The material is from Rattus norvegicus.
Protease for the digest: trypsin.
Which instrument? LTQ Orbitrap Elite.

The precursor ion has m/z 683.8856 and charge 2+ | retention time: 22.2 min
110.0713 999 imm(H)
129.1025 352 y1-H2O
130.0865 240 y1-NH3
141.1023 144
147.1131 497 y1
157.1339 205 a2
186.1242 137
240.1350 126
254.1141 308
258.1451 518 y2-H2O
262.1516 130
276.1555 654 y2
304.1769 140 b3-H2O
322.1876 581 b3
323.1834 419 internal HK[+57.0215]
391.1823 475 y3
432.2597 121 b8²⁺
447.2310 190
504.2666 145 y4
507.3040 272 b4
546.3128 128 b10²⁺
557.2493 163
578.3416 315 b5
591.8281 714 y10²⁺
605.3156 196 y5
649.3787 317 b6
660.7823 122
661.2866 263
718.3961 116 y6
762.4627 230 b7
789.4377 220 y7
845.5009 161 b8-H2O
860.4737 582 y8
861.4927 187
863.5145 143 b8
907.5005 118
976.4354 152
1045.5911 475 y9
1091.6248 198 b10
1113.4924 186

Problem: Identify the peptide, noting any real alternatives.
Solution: ALHK[+57.0215]AALTIDEK
Conf.: 90%
Other contenders: none close